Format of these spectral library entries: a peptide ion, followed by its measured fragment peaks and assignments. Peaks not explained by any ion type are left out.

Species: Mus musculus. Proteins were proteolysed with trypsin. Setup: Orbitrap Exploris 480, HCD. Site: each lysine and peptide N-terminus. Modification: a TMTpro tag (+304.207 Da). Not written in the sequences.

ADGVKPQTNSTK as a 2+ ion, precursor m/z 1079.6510
305.215 = 29 "cleaved tag" | 348.259 = 8 "a1" | 376.254 = 35 "b1" | 451.324 = 20 "y1" | 491.282 = 100 "b2" | 548.304 = 10 "b3"
552.375 = 11 "y2" | 589.404 = 22 "internal GVK" | 619.379 = 13 "a4" | 639.404 = 30 "y3" | 647.373 = 27 "b4" | 704.433 = 17 "internal DGVK"
753.449 = 17 "y4" | 756.463 = 11 "y8++" | 760.451 = 7 "b9++" | 834.505 = 32 "y10++" | 854.496 = 30 "y5" | 892.022 = 12 "y11++"
1061.597 = 12 "y7-H2O" | 1062.584 = 13 "y7-NH3" | 1070.636 = 11 "precursor-H2O++" | 1071.140 = 20 "precursor-NH3++" | 1405.836 = 11 "b8" | 1511.912 = 15 "y8"
1519.893 = 13 "b9" | 1668.011 = 33 "y10" | 1690.939 = 7 "b11-NH3" | 1783.042 = 8 "y11"
Probability correct: 0.90

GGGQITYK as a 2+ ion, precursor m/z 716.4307
305.216 = 22 "cleaved tag" | 362.238 = 13 "b1" | 419.261 = 6 "b2" | 448.287 = 3 "a3" | 451.323 = 50 "y1" | 476.282 = 15 "b3"
576.346 = 23 "a4" | 604.341 = 100 "b4" | 614.387 = 51 "y2" | 707.424 = 4 "precursor-H2O++" | 790.481 = 7 "a6" | 800.464 = 17 "b6-H2O"
818.475 = 50 "b6" | 828.521 = 19 "y4" | 953.543 = 13 "a7" | 956.582 = 3 "y5" | 957.580 = 4 "y5 isotope" | 963.529 = 12 "b7-H2O"
981.539 = 27 "b7" | 1013.604 = 6 "y6" | 1070.625 = 11 "y7"
Probability correct: 0.99

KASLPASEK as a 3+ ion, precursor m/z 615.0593
305.215 = 30 "cleaved tag" | 418.249 = 7 "y5++" | 448.299 = 34 "b3++" | 451.323 = 42 "y1" | 504.842 = 35 "b4++" | 580.367 = 10 "y2"
667.400 = 23 "y3" | 817.481 = 7 "y5-H2O" | 835.491 = 100 "y5" | 895.594 = 10 "b3" | 1008.677 = 11 "b4" | 1035.615 = 9 "y7"
Probability correct: 0.98